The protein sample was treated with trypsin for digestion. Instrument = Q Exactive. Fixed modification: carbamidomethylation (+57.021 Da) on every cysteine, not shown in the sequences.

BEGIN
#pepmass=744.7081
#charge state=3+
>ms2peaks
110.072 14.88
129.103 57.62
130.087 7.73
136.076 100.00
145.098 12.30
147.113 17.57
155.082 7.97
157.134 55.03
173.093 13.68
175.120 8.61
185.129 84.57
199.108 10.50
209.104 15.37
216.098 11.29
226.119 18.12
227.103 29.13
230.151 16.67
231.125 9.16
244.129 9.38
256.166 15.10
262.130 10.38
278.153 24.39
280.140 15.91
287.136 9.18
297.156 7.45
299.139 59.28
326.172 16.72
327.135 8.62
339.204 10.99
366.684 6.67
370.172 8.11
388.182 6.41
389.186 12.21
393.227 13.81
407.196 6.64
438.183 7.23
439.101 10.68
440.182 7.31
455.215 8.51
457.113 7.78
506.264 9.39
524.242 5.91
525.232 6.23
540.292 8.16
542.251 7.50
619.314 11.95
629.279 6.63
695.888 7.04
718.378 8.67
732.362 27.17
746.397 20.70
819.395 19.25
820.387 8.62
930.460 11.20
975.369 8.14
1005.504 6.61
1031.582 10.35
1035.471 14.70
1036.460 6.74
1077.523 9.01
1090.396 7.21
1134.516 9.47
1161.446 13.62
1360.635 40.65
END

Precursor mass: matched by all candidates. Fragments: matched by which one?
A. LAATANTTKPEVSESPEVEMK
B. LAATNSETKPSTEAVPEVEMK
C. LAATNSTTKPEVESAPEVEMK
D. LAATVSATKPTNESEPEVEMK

The peptide is LAATANTTKPEVSESPEVEMK (A).

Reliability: 99%
What each peak is:
185.13  b2
129.10  y1-H2O
157.13  a2
1360.64  y12
732.36  y6
278.15  y2
819.40  y7
226.12  internal AAT-H2O
147.11  y1
326.17  internal PEV
256.17  b3
1035.47  y9
389.19  y3-H2O
339.20  b4-H2O
506.26  y4
244.13  internal AAT
287.14  internal TAN
455.22  internal PEVE
130.09  y1-NH3
366.68  y6^2+
407.20  y3
629.28  internal PEVSES
388.18  internal TANT